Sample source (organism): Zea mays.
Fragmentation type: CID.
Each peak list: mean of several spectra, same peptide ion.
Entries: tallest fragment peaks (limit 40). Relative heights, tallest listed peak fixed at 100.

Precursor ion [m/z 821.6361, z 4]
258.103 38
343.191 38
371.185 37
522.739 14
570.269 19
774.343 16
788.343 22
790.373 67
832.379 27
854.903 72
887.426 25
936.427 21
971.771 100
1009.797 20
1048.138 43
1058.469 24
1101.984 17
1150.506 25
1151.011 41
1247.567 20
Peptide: AADIPGHQPPPSDEYPERPGQPEC(+57.02)QHFVK (90%)
Modified residues: carbamidomethylation on C24 | Elemental formula: C144H211N41O46S | Matched intensity: 85% | Bonds covered: 10 of 28
Matched peaks: b3 (258.103), a4 (343.191), b4 (371.185), y8++ (522.739), y14+++ (570.269), b15++ (788.343), b8 (790.373), y14++ (854.903), b9 (887.426), y15++ (936.427), y25+++ (971.771), y17++ (1058.469), y18++ (1101.984), y19++ (1150.506), y19++ iso1 (1151.011), y21++ (1247.567)